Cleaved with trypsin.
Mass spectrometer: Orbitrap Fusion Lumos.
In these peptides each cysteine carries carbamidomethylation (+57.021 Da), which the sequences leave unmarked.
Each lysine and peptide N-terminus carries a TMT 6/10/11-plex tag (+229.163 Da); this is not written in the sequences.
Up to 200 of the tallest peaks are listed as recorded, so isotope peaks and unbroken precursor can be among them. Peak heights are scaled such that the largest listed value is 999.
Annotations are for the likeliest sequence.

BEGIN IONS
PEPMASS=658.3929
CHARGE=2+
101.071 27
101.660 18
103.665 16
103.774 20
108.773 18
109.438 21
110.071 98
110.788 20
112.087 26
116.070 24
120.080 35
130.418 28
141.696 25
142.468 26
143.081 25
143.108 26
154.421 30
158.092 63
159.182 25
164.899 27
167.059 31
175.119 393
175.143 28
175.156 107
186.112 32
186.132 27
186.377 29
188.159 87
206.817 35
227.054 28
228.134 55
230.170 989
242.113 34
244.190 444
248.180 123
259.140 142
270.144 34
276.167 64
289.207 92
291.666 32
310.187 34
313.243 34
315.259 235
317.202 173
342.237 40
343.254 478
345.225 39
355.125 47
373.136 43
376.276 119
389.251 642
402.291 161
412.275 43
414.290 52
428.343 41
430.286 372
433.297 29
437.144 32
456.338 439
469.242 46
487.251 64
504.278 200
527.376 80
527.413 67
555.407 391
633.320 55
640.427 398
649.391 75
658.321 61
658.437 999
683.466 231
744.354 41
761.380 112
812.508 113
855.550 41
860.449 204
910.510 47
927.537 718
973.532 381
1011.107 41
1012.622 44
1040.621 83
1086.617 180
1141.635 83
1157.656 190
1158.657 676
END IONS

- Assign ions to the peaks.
  101.071 -> immonium Q, 112.087 -> immonium R-NH3, 158.092 -> y1-NH3+, 175.119 -> y1+, 228.134 -> VQ internal, 230.170 -> tag ion, 259.140 -> y2-NH3+, 276.167 -> y2+, 315.259 -> a1+, 343.254 -> b1+, 355.125 -> QED-H2O internal, 373.136 -> QED internal, 389.251 -> y3+, 428.343 -> a2+, 456.338 -> b2+, 487.251 -> y4-NH3+, 504.278 -> y4+, 527.413 -> a3+, 555.407 -> b3+, 633.320 -> y5+, 649.391 -> parent-H2O++, 683.466 -> b4+, 744.354 -> y6-NH3+, 761.380 -> y6+, 812.508 -> b5+, 860.449 -> y7+, 910.510 -> b6-NH3+, 927.537 -> b6+, 973.532 -> y8+, 1012.622 -> a7+, 1040.621 -> b7+

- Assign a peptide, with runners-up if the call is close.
  LLVQEDLTR (firm, 99%)

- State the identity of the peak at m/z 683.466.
  The peak at m/z 683.466 belongs to b4+, i.e. the first 4 residues (LLVQ), charge 1+.